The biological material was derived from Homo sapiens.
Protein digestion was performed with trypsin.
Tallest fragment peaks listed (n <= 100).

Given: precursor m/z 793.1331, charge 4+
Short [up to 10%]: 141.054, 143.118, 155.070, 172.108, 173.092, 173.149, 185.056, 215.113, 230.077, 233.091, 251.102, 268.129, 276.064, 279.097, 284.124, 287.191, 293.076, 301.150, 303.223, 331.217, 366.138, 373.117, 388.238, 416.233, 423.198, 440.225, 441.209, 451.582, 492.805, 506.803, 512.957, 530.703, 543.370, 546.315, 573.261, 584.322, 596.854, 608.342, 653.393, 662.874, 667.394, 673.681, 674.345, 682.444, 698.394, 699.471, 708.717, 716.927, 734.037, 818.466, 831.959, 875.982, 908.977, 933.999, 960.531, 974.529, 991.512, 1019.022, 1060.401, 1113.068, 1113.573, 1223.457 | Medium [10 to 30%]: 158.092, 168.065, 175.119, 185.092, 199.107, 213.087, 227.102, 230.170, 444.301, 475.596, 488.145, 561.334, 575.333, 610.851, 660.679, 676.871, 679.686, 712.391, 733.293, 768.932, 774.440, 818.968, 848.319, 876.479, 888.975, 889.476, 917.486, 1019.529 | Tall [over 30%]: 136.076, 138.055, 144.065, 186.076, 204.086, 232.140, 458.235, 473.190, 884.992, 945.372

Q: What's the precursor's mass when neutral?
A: Taking the proton mass 1.00728 off the m/z and then multiplying by 4 gives 3168.503 Da.

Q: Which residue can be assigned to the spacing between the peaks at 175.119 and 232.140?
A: gap=57.021; residue=glycine (G); residue mass=57.021

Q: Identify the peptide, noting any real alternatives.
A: (tmt)-TLVRPSEHALVDNDGLYDPDC(cam)DPEGR
ID confidence: 99%
Lower-ranked matches: none in contention

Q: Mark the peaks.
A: 136.076 immonium Y | 158.092 y1-NH3 | 175.119 y1 | 185.092 int. PS | 199.107 int. PE-CO | 213.087 int. DP | 215.113 y2-NH3 | 227.102 int. PE | 230.077 int. DN | 230.170 tag ion | 232.140 y2 | 251.102 int. YD-CO | 276.064 int. DC(cam) | 279.097 int. YD | 284.124 int. PEG | 303.223 a1 | 331.217 b1 | 373.117 int. PDC(cam) | 440.225 y4-H2O | 441.209 y4-NH3 | 444.301 b2 | 458.235 y4 | 473.190 y8(2+) | 488.145 int. DPDC(cam) | 506.803 b7(2+) | 530.703 y9(2+) | 543.370 b3 | 573.261 y5 | 575.333 b8(2+) | 610.851 b9(2+) | 667.394 b10(2+) | 682.444 b4-NH3 | 699.471 b4 | 716.927 b11(2+) | 733.293 y6 | 774.440 b12(2+) | 848.319 y7 | 888.975 b14(2+) | 889.476 b14(2+)+i | 908.977 b15-NH3(2+) | 917.486 b15(2+) | 945.372 y8 | 1060.401 y9 | 1113.068 b18(2+) | 1113.573 b18(2+)+i | 1223.457 y10

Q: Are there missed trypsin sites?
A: No.